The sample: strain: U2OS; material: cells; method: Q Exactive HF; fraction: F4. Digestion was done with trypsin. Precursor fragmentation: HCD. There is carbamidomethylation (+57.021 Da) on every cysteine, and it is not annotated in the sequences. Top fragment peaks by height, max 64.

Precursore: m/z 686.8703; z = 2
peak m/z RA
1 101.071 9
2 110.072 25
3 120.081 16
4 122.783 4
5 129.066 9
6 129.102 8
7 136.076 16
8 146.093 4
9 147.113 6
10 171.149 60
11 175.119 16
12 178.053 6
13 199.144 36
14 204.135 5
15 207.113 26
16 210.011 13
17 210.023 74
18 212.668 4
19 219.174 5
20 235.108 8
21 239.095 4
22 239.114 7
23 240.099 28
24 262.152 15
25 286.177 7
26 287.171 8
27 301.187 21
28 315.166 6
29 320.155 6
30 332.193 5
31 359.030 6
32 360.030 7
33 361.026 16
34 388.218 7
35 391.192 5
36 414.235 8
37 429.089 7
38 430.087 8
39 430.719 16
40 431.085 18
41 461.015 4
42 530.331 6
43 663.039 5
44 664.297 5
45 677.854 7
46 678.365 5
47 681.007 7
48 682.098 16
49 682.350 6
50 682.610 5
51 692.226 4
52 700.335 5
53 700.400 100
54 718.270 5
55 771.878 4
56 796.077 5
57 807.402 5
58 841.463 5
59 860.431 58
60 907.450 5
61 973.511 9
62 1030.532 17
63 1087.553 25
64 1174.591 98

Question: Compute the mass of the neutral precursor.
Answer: Computed: 1371.726 Da. Method: (m/z − 1.00728) × 2.

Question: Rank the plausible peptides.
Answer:
* VVSGGLCPVLESR	firm, 99%

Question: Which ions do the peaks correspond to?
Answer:
171.149 → a2
175.119 → y1
199.144 → b2
262.152 → y2
286.177 → b3
315.166 → int SGGL
391.192 → y3
430.719 → y7^2
700.400 → y6
860.431 → y7
973.511 → y8
1030.532 → y9
1087.553 → y10
1174.591 → y11

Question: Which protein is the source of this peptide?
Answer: Zinc finger protein 582 (ZNF582, Q96NG8), residues 70 to 82.